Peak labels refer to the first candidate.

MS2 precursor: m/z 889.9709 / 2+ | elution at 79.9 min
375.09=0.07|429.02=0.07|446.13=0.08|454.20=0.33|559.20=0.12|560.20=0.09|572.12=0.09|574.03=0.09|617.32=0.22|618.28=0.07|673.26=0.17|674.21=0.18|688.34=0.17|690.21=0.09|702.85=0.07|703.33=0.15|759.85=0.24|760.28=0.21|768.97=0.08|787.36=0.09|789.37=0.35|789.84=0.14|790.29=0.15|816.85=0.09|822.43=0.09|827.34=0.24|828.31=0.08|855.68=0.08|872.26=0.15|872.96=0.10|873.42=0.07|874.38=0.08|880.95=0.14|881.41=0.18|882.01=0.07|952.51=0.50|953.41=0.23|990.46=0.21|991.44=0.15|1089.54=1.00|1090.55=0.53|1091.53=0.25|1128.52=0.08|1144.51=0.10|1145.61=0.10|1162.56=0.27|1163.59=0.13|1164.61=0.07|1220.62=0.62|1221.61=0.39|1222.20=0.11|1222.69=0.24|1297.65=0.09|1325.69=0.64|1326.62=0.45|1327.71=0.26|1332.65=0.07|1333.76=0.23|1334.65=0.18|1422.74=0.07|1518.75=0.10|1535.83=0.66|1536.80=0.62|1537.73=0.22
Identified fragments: y9 = 1089.54, b13 = 1535.83, b11 = 1325.69, y10 = 1220.62, b13 M+1 = 1536.80, y9 M+1 = 1090.55, y8 = 952.51, b11 M+1 = 1326.62, y10 M+1 = 1221.61, y7 = 789.37, y4 = 454.20, b10 = 1162.56, b9 = 1091.53, b7 = 827.34, y8 M+1 = 953.41, y11 = 1333.76, y5 = 617.32, b8 = 990.46, y11 M+1 = 1334.65, y6 = 688.34, b6-NH3 = 673.26, b8 M+1 = 991.44, precursor-H2O 2+ = 880.95, b10 M+1 = 1163.59, b5 = 559.20, b10-NH3 = 1145.61, b10-H2O = 1144.51, y13 = 1518.75, b14 2+ or y14 2+ = 816.85, a11 = 1297.65, b6 = 690.21, b4 = 446.13, b7 M+1 = 828.31, y5 M+1 = 618.28, b12 = 1422.74, b3 = 375.09
Proposed peptide: FLNALMHYTAYPLPK
Assignment confidence: 0.50
Competing matches: FINALMHYTAYPLPK (0.50)
The I/L forms fit the peaks equally well.
Observed mass: 1777.927 Da

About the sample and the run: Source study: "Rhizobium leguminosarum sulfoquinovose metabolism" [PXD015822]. The sample was obtained from Rhizobium cf. leguminosarum. Sample conditions: material: whole cell lysate; treatment: sulfoquinovose. Digestion: trypsin. Acquired on LTQ Orbitrap Elite with CID. The fragment scans are low resolution (about ±0.5 m/z).